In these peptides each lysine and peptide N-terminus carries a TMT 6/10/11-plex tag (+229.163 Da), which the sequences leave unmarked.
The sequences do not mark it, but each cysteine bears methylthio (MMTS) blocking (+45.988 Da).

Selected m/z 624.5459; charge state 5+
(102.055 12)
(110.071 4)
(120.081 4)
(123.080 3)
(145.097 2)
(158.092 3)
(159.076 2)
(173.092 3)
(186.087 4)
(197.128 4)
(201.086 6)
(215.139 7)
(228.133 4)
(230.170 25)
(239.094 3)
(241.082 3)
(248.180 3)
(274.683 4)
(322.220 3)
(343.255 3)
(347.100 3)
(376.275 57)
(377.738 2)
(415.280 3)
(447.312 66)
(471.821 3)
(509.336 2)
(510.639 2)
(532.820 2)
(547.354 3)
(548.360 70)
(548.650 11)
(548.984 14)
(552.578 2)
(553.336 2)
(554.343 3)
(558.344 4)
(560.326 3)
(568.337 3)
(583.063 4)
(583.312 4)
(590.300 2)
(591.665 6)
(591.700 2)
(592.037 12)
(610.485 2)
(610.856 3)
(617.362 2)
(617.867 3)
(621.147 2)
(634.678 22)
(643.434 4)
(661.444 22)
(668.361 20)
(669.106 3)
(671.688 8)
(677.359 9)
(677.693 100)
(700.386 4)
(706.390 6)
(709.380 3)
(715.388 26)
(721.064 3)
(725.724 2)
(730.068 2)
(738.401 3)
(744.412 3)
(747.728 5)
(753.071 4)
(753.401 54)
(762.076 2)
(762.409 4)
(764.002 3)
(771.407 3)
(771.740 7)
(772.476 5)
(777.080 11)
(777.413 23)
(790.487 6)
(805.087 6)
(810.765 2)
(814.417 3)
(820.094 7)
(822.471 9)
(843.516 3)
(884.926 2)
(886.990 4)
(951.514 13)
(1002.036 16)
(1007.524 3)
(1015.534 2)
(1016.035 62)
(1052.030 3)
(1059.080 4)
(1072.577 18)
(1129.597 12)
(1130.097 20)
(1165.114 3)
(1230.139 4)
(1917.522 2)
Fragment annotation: 376.275: y1 +K, 447.312: y2 +A, 548.360: y3 +T, 274.683: y3^2, 661.444: y4 +L, 790.487: y5 +E, 343.255: b1 +I, 415.280: b3^2 +KE, 471.821: b4^2 +L, 822.471: b10^2, 548.650: b10^3, 886.990: b11^2 +E, 591.665: b11^3, 951.514: b12^2 +E, 634.678: b12^3, 1016.035: b13^2 +E, 677.693: b13^3, 1072.577: b14^2 +I, 715.388: b14^3, 1129.597: b15^2 +N, 753.401: b15^3, 1165.114: b16^2 +A, 777.080: b16^3, 820.094: b17^3 +E, 643.434: y4-H2O, 322.220: y4-H2O^2, 772.476: y5-H2O, 843.516: y6-H2O, 1007.524: b13-NH3^2, 621.147: precursor-NH3^5, 145.097: int(TA-CO), 158.092: int(NA-CO), 173.092: int(TA), 186.087: int(NA), 197.128: int(LT-H2O), 201.086: int(AE), 215.139: int(LT), 228.133: int(IN), 102.055: E immonium, 230.170: tag ion, 548.984: b10^3+i, 777.413: b16^3+i, 1130.097: b15^2+i
Call: IKELTERAEDEEEINAELTAK
ID confidence: 0.99
Modified residues: only the fixed ones
Molecular formula: C126[13C]12H231N30[15N]3O47
Calculated monoisotopic mass: 3117.7014 Da
Backbone bonds with an ion: 14 of 20
Protein: Myosin-4 (Myh4, Q5SX39)
Stretches of unproven order: K2-E3, T5-D10

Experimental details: The sample was taken from Mus musculus. Proteins were proteolysed with trypsin. Data were collected on Orbitrap Fusion Lumos.